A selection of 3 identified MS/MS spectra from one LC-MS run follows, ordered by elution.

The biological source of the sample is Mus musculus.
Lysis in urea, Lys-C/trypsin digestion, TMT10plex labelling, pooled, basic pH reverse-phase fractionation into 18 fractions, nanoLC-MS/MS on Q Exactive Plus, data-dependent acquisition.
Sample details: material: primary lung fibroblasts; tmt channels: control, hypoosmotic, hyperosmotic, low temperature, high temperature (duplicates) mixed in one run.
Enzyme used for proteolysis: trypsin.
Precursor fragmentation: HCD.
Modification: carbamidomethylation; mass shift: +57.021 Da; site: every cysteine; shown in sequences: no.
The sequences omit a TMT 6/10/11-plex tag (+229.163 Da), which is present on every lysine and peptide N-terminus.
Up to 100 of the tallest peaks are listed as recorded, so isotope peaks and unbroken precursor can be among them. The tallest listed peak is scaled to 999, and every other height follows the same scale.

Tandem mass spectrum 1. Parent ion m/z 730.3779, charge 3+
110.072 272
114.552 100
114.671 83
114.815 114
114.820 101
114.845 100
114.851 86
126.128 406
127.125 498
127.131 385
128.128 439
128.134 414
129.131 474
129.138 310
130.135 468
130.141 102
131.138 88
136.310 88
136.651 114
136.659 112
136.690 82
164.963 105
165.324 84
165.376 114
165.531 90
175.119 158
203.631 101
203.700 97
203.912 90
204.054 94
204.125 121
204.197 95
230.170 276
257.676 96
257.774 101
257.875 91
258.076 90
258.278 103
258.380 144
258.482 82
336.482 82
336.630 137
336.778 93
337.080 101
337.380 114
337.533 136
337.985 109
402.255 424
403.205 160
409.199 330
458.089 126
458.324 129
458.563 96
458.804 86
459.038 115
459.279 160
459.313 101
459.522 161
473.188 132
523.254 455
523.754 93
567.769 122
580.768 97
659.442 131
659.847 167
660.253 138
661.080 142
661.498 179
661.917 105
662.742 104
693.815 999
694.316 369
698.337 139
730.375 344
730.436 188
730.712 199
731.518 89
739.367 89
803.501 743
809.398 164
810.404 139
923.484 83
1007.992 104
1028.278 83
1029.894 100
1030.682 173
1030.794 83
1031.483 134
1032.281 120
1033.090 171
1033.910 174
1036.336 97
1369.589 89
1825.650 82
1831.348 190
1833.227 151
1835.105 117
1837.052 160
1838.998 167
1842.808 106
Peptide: TKDPEDLDREEGNGR
Match probability: 99%
Fragment matches: 693.815 is y12 2+; 803.501 is b3; 127.125 is reporter; 129.131 is reporter; 130.135 is reporter; 523.254 is y9 2+; 128.128 is reporter; 402.255 is b3 2+; 128.134 is reporter; 126.128 is reporter; 127.131 is reporter; 694.316 is y12 2+ iso1; 730.375 is prec 3+; 409.199 is y7 2+; 129.138 is reporter; 230.170 is cleaved tag; 730.712 is prec 3+ iso1; 403.205 is y4; 175.119 is y1; 473.188 is int. EDLD; 130.141 is reporter; 580.768 is y10 2+; 523.754 is y9 2+ iso1; 1369.589 is y12-NH3; 131.138 is reporter

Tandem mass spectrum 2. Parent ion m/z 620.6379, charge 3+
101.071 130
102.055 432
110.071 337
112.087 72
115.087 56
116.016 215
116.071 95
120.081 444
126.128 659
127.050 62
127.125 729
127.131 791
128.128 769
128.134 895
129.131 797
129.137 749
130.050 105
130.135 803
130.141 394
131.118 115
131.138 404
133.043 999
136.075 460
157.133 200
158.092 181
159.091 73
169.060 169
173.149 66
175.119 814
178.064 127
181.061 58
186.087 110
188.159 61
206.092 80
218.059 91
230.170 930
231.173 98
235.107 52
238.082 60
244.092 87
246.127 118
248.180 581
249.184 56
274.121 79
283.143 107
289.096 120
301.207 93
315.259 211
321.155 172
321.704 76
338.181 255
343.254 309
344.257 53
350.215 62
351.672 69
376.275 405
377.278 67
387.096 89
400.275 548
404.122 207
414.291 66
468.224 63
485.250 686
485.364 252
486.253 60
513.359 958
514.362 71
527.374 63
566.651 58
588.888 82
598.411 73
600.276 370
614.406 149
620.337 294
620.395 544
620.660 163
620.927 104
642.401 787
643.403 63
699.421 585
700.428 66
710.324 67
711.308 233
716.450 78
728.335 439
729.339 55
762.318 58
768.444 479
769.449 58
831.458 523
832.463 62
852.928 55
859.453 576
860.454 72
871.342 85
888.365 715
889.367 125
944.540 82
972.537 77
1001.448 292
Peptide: IGLEGCLCQDFYR
Match probability: 99%
Fragment matches: 133.043 is immonium C(cam); 513.359 is b3; 230.170 is cleaved tag; 128.134 is reporter; 175.119 is y1; 130.135 is reporter; 129.131 is reporter; 127.131 is reporter; 642.401 is b4; 128.128 is reporter; 129.137 is reporter; 127.125 is reporter; 888.365 is y6; 485.250 is y3; 126.128 is reporter; 699.421 is b5; 859.453 is b6; 400.275 is b2; 831.458 is a6; 136.075 is immonium Y; 120.081 is immonium F; 728.335 is y5; 102.055 is immonium E; 131.138 is reporter; 130.141 is reporter; 600.276 is y4; 343.254 is b1; 1001.448 is y7; 338.181 is y2; 485.364 is a3; 711.308 is y5-NH3; 315.259 is a1; 404.122 is int. CQD; 158.092 is y1-NH3; 321.155 is y2-NH3; 614.406 is a4; 101.071 is immonium Q; 889.367 is y6 iso1; 289.096 is int. CQ; 246.127 is int. CL-CO; 231.173 is cleaved tag iso1; 218.059 is int. GC; 244.092 is int. QD; 871.342 is y6-NH3; 944.540 is a7; 274.121 is int. CL; 972.537 is b7; 112.087 is immonium R-NH3; 860.454 is b6 iso1; 514.362 is b3 iso1; 710.324 is y5-H2O; 700.428 is b5 iso1; 643.403 is b4 iso1; 468.224 is y3-NH3; 832.463 is a6 iso1; 486.253 is y3 iso1; 729.339 is y5 iso1; 344.257 is b1 iso1

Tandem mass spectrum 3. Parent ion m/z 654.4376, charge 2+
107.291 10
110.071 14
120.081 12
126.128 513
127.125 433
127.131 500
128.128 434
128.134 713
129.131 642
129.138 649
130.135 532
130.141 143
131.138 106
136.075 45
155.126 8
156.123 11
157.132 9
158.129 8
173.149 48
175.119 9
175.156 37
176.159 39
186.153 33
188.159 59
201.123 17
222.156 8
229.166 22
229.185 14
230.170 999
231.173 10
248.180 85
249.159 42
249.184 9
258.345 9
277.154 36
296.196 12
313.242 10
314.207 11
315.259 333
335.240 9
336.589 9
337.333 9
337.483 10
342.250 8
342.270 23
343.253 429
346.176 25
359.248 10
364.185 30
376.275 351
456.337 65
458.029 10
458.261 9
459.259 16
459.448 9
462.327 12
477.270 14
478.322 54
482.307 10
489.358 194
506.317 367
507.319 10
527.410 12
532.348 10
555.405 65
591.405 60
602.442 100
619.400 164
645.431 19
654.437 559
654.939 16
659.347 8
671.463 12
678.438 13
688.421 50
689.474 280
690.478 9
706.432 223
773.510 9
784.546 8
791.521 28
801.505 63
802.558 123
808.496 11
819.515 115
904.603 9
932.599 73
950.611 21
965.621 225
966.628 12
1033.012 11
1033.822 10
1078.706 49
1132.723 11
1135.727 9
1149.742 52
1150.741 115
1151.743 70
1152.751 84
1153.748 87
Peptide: IYISLLK
Match probability: 99%
Fragment matches: 230.170 is cleaved tag; 128.134 is reporter; 129.138 is reporter; 129.131 is reporter; 654.437 is prec 2+; 130.135 is reporter; 126.128 is reporter; 127.131 is reporter; 128.128 is reporter; 127.125 is reporter; 343.253 is b1; 506.317 is b2; 376.275 is y1; 315.259 is a1; 689.474 is y4; 965.621 is y6; 706.432 is b4; 489.358 is y2; 619.400 is b3; 130.141 is reporter; 802.558 is y5; 819.515 is b5; 131.138 is reporter; 602.442 is y3; 932.599 is b6; 801.505 is b5-H2O; 591.405 is a3; 478.322 is a2; 688.421 is b4-H2O; 136.075 is immonium Y; 249.159 is int. YI-CO; 277.154 is int. YI; 364.185 is int. YIS; 791.521 is a5; 346.176 is int. YIS-H2O; 645.431 is prec-H2O 2+; 201.123 is int. IS; 654.939 is prec 2+ iso1; 477.270 is int. YISL; 678.438 is a4; 296.196 is int. ISL-H2O; 671.463 is y4-H2O; 966.628 is y6 iso1; 314.207 is int. ISL; 231.173 is cleaved tag iso1; 507.319 is b2 iso1; 359.248 is y1-NH3; 690.478 is y4 iso1; 904.603 is a6; 784.546 is y5-H2O